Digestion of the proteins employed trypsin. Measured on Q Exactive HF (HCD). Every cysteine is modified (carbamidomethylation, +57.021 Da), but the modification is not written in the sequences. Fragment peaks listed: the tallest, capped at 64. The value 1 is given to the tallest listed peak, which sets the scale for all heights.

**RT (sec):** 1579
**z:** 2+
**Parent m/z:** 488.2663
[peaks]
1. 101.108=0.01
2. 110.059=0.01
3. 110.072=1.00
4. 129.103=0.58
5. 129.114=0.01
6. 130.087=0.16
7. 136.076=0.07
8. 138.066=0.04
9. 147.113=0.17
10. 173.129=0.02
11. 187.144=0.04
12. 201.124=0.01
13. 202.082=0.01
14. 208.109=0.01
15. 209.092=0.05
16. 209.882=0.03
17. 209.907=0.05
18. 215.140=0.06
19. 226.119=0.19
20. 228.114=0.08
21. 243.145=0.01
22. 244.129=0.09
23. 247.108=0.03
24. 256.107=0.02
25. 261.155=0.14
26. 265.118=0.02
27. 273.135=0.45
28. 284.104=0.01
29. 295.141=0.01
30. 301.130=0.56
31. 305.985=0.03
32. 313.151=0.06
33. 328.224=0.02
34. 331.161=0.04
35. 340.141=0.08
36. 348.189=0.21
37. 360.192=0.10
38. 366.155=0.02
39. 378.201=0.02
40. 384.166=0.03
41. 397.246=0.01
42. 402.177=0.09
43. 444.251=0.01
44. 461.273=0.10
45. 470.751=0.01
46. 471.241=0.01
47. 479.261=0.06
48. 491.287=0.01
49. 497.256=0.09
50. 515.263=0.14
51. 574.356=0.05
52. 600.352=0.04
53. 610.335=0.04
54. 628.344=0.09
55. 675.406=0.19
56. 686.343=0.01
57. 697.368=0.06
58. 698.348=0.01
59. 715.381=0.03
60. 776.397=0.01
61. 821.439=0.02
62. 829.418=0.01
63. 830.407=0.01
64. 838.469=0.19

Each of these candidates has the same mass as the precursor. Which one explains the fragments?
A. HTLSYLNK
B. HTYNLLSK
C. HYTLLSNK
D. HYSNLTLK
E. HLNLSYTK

Answer: C

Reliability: 99%
Fragment assignments: 101.108 [Imm-K]; 110.072 [Imm-H]; 129.103 [y1-H2O]; 130.087 [y1-NH3]; 136.076 [Imm-Y]; 147.113 [y1]; 173.129 [internal LS-CO]; 187.144 [internal TL-CO]; 201.124 [internal LS]; 202.082 [internal SN]; 215.140 [internal TL]; 243.145 [y2-H2O]; 244.129 [y2-NH3]; 247.108 [internal YT-H2O]; 261.155 [y2]; 265.118 [internal YT]; 273.135 [a2]; 301.130 [b2]; 328.224 [internal TLL]; 331.161 [y3-NH3]; 348.189 [y3]; 360.192 [internal YTL-H2O]; 378.201 [internal YTL]; 384.166 [b3-H2O]; 402.177 [b3]; 461.273 [y4]; 479.261 [p-H2O^2]; 491.287 [internal YTLL]; 497.256 [b4-H2O]; 515.263 [b4]; 574.356 [y5]; 600.352 [a5]; 610.335 [b5-H2O]; 628.344 [b5]; 675.406 [y6]; 697.368 [b6-H2O]; 715.381 [b6]; 821.439 [y7-NH3]; 829.418 [b7]; 838.469 [y7]